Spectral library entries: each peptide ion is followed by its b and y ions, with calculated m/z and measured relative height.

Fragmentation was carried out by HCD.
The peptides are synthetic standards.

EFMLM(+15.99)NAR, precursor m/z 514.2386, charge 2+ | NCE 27
175.119 120 y1
246.156 80 y2
254.121 10 y4++
277.118 290 b2
310.663 280 y5++
360.199 450 y3
376.183 410 y6++
408.159 70 b3
449.717 80 y7++
507.234 999 y4
620.318 859 y5
751.359 709 y6
898.427 20 y7

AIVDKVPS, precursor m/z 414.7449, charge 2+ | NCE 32
185.128 320 b2
203.103 20 y2
284.197 20 b3
302.171 999 y3
430.266 220 y4
545.293 330 y5
644.361 619 y6
757.445 20 y7

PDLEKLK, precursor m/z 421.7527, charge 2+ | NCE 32
147.113 320 y1
213.087 699 b2
260.197 210 y2
315.713 10 y5++
326.171 200 b3
348.700 30 b6++
373.226 20 y6++
388.292 270 y3
455.214 200 b4
517.334 230 y4
583.309 100 b5
630.419 539 y5
696.393 70 b6
745.445 999 y6

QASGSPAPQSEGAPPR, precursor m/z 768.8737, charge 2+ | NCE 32
175.119 30 y1
200.103 120 b2
272.172 30 y2
287.135 40 b3
344.156 20 b4
369.224 300 y3
431.188 70 b5
440.262 20 y4
469.738 310 y9++
497.283 140 y5
505.257 20 y10++
553.783 140 y11++
597.299 30 y12++
599.278 40 b7
626.326 40 y6
713.358 110 y7
824.390 10 b9
841.416 30 y8
938.469 769 y9
1009.506 100 y10
1106.559 999 y11
1168.523 10 b13
1193.591 90 y12
1250.612 130 y13
1337.644 270 y14
1408.682 20 y15

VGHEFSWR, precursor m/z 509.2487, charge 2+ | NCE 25
157.097 30 b2
175.119 30 y1
294.156 170 b3
361.198 10 y2
422.193 10 b7++
423.199 90 b4
431.204 999 y6++
448.230 60 y3
459.714 470 y7++
570.267 30 b5
595.299 210 y4
724.341 310 y5
843.378 10 b7
861.400 30 y6
918.422 30 y7

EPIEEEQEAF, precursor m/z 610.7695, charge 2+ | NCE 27
166.086 999 y1
237.123 260 y2
469.229 100 b4
598.272 130 b5
727.314 210 b6
855.373 410 b7
984.416 410 b8
1055.453 180 b9

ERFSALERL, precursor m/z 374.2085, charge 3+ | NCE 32
132.102 200 y1
265.668 30 y4++
286.151 270 b2
288.203 180 y2
417.246 999 y3
433.219 110 b3
520.251 310 b4
530.330 619 y4
591.289 290 b5
601.367 130 y5

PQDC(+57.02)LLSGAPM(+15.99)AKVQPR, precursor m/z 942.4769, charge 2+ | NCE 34
175.119 236 y1
226.119 636 b2
272.172 400 y2
341.146 999 b3
400.230 272 y3
471.763 73 y8++
499.299 182 y4
501.176 599 b4
614.260 327 b5
627.394 145 y5
698.431 182 y6
727.344 164 b6
772.408 91 y14++
1013.556 109 y9
1070.578 254 y10
1157.609 509 y11
1270.694 236 y12
1383.778 109 y13
1484.724 73 b14

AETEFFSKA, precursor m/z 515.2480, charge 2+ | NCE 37
201.087 999 b2
218.150 529 y2
300.163 20 y5++
302.135 130 b3
305.182 739 y3
431.177 30 b4
452.250 549 y4
470.724 10 b8++
599.319 619 y5
728.361 180 y6
829.409 400 y7
940.441 40 b8
958.452 30 y8